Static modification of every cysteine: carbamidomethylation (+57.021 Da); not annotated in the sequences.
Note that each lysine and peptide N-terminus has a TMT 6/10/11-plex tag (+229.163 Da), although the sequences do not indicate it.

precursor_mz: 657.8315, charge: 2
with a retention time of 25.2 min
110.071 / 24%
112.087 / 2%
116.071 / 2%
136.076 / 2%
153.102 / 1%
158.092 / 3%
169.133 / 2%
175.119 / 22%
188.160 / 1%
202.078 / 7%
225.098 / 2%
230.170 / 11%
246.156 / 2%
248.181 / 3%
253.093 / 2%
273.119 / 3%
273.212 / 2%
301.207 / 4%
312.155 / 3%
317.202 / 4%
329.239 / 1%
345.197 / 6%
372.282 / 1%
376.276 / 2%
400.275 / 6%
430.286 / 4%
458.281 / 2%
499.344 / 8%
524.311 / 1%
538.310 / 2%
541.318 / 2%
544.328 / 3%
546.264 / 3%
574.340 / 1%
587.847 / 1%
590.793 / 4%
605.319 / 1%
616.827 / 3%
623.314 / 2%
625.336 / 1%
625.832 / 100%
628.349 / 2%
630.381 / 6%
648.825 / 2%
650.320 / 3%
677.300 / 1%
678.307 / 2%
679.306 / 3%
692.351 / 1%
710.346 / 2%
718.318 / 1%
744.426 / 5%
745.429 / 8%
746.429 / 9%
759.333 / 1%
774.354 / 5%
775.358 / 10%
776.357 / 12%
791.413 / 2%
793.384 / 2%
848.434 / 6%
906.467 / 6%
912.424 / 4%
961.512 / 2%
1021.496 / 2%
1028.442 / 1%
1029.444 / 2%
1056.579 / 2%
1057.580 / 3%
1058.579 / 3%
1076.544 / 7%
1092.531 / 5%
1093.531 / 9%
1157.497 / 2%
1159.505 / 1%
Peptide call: DLM[Oxidation]SYGIDR, probability 50%; DIM[Oxidation]SYGIDR, probability 50%
I/L variants: identical fragment masses.
Neutral mass: 1313.648 Da
Fragment matches (first sequence): 175.119 = y1 | 623.314 = y5 | 710.346 = y6 | 345.197 = b1 | 458.281 = b2 | 605.319 = b3 | 692.351 = b4 | 158.092 = y1-17 | 273.119 = y2-17 | 793.384 = y7-64 | 906.467 = y8-64 | 541.318 = b3-64 | 628.349 = b4-64 | 791.413 = b5-64 | 848.434 = b6-64 | 1076.544 = b8-64 | 317.202 = a1 | 430.286 = a2 | 625.832 = precursor-64^2+ | 648.825 = precursor-18^2+ | 112.087 = Imm-R-17 | 136.076 = Imm-Y | 230.170 = tag ion

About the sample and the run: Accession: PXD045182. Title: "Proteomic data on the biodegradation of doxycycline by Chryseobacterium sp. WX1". Taxon: Chryseobacterium sp. P567. Sample conditions: strain: WX1; material: cells; time: 24 h; medium: doxycycline degradation medium. Proteins were proteolysed with trypsin. The peptide ions were fragmented by HCD; the mass spectrometer was Orbitrap Exploris 480.